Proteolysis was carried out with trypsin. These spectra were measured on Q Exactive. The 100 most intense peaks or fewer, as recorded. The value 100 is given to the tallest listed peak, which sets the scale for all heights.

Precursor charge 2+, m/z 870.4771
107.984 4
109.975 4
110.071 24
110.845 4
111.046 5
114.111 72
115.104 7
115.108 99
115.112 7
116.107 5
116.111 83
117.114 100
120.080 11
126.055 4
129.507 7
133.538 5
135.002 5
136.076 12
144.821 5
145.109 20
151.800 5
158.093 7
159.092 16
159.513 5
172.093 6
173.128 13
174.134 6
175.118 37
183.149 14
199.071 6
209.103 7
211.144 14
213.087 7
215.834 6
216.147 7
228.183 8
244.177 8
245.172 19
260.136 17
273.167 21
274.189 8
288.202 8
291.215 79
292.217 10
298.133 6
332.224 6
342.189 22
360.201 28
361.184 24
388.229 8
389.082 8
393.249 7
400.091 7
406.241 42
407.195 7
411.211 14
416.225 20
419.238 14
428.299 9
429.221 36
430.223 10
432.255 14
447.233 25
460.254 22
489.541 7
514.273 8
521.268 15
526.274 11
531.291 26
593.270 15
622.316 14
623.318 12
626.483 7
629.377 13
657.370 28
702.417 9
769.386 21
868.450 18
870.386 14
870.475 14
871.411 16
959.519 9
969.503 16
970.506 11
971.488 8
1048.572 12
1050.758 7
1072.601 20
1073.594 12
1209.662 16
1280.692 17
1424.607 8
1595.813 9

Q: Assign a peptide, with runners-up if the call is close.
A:
1. [+144.1021]-DTVAHIQEELATLR: 0.98

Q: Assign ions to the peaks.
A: 110.071 is Imm-H | 114.111 is reporter ion | 115.104 is reporter ion | 115.108 is reporter ion | 115.112 is reporter ion | 116.107 is reporter ion | 116.111 is reporter ion | 117.114 is reporter ion | 145.109 is intact tag | 158.093 is y_1-NH3 | 175.118 is y_1 | 260.136 is b_1 | 288.202 is y_2 | 361.184 is b_2 | 416.225 is y_7++ | 432.255 is a_3 | 460.254 is b_3 | 531.291 is b_4 | 702.417 is y_6 | 870.475 is prec++ | 959.519 is y_8 | 1072.601 is y_9 | 1209.662 is y_10 | 1280.692 is y_11
Likely interfering peptide: [+144.1021]-GASSPLITVFTDDK[+144.1021] (2+, m/z 869.98): 273.167 is b_2 | 291.215 is y_1 | 360.201 is b_3 | 406.241 is y_2 | 447.233 is b_4 | 521.268 is y_3 | 622.316 is y_4 | 657.370 is b_6 | 769.386 is y_5 | 868.450 is y_6 | 969.503 is y_7